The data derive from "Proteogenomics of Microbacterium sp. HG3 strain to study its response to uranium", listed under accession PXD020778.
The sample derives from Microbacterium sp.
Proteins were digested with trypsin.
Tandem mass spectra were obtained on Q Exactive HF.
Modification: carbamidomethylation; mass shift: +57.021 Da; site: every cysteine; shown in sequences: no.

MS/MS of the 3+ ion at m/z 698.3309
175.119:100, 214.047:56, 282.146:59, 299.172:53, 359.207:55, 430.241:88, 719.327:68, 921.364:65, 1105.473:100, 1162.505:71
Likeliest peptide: QAVPASIYTGPSSDSSDAPSR [probable, 90%]
Modified residues: none | Calculated monoisotopic mass: 2091.9709 Da | Matched intensity: 83% | Backbone bonds with an ion: 7 of 20 | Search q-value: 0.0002 | Order not fixed by the main ion series: Q1-V3, P4-T9, P11-D14, S15-D17, P19-S20
Ion assignments:
175.119	y1+
282.146	b3-NH3+
299.172	b3+
359.207	y3+
430.241	y4+
719.327	y7+
1105.473	y11+
1162.505	y12+